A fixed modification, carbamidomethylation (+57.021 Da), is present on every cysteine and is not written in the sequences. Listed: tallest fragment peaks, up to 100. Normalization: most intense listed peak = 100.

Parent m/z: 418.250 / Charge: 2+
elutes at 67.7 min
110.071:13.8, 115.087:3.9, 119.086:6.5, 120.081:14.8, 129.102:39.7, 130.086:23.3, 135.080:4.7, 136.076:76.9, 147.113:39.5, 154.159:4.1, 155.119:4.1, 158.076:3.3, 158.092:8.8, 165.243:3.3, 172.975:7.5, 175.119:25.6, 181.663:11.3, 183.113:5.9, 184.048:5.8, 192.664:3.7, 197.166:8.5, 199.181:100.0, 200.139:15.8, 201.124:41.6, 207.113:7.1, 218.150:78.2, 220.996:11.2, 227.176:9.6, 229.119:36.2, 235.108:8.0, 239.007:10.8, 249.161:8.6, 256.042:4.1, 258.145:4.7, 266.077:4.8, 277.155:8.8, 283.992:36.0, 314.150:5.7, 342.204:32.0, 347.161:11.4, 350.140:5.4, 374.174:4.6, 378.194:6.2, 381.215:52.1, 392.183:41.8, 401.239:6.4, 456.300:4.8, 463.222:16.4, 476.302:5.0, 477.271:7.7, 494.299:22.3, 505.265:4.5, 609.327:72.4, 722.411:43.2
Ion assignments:
147.113: y1 +K
218.150: y2 +A
381.215: y3 +Y
494.299: y4 +L
609.327: y5 +D
722.411: y6 +L
227.176: b2 +LL
342.204: b3 +D
129.102: y1-H2O
130.086: y1-NH3
200.139: y2-H2O
201.124: y2-NH3
477.271: y4-NH3
199.181: a2
207.113: internal YA-CO
229.119: internal LD
235.108: internal YA
249.161: internal LY-CO
277.155: internal LY
392.183: internal DLY
463.222: internal DLYA
505.265: internal LDLY
136.076: immonium Y
Possible identities:
1. LLDLYAK - 99%
Mods: none; Molecular formula: C40H66N8O11; Calculated mass: 834.4851 Da; Share of listed intensity explained: 75%; Backbone bonds with an ion: 6 of 6; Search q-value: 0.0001; Organism: Mycobacterium tuberculosis; Order not fixed by the main ion series: none

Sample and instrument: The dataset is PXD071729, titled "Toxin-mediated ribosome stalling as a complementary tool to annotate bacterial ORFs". Organism of origin: Mycobacterium tuberculosis H37Rv. Proteins were digested with trypsin. Note that the instrument was Orbitrap Eclipse.